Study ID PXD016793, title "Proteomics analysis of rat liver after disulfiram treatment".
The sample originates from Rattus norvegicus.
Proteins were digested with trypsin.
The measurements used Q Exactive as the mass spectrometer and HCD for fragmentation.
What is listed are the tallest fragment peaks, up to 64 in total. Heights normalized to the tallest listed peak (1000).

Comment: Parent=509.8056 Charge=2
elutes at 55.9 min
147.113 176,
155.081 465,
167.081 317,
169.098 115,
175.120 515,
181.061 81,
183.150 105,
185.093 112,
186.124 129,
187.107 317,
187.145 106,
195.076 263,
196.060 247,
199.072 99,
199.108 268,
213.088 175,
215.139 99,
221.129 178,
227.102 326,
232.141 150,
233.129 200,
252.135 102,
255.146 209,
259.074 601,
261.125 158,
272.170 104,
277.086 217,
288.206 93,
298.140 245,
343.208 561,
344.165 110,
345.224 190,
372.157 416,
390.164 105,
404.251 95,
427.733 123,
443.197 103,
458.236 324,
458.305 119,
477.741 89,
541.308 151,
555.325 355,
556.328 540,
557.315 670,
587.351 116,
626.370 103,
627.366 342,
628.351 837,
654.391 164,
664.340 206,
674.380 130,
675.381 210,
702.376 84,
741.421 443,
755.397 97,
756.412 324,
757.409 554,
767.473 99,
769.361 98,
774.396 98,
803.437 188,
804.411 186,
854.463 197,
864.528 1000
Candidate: GPPIIHSGIK
Estimated confidence: fairly confident, 90%
Not ruled out: -
Mods: none
Elemental formula: C47H79N13O12
Monoisotopic mass: 1017.5971 Da
Explained intensity: 14%
Bond coverage: 6 of 9
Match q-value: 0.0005
Source protein: Uricase (Uox, P09118)
Taxon: Rattus norvegicus
Stretches of unproven order: G1-P2, S7-I9
What each peak is:
mz,ion
147.113,y1
155.081,b2
252.135,b3
404.251,y4
541.308,y5
654.391,y6
767.473,y7
864.528,y8